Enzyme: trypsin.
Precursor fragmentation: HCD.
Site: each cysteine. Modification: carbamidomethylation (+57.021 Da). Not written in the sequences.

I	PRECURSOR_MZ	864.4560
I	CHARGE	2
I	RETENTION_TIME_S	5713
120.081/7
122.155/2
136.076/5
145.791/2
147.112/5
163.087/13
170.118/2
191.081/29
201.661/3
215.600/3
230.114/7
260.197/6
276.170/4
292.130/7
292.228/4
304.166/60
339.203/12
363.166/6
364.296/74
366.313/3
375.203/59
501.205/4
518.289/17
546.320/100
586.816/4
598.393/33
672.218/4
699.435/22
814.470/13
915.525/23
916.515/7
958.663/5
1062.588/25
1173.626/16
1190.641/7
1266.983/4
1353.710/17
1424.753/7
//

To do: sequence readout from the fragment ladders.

For precursor m/z 864.4560 and charge 2+: neutral mass 1726.897 Da.

y ladder, starting at 19.018 for water plus a proton, read from the C-terminus:
y1 147.112: +128.094 = K
y2 260.197: +113.085 = L/I
y? 598.393: +338.196 = a gap, left open
y? 699.435: +101.042 = T
y? 814.470: +115.035 = D
y? 915.525: +101.055 = T
y? 1062.588: +147.063 = F
y? 1190.641: +128.053 = Q
y? 1353.710: +163.069 = Y
y? 1424.753: +71.043 = A
From the end of the y ladder to the whole peptide (MH+): 303.15 = perhaps F + R, or M(+15.99) + R (order unknown)

From a start of one proton (1.007), the b ions read from the N-terminal end:
b1 191.081: +190.074 = F with the terminal +43.01
b2 304.166: +113.085 = L/I
b3 375.203: +71.037 = A

So far the sequence reads (+43.01)-FLAYQFTDT(338.196 Da)LK, with masses in place of the unread parts. Each L may be isoleucine.

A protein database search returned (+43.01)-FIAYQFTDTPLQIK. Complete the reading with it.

PLQ accounts for the 338.196 gap (calc. 338.195).
Peptide mass: 1726.893 Da (calculated).

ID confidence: 99%
Identified fragments: y1 at 147.112, y2 at 260.197, y5 at 598.393, y6 at 699.435, y7 at 814.470, y8 at 915.525, y9 at 1062.588, y10 at 1190.641, y11 at 1353.710, y12 at 1424.753, b1 at 191.081, b2 at 304.166, b3 at 375.203, y10-17 at 1173.626, y10-18^2+ at 586.816, a1 at 163.087, a2 at 276.170, int. YQ at 292.130, int. PLQ at 339.203, int. AYQ at 363.166, immonium F at 120.081, immonium Y at 136.076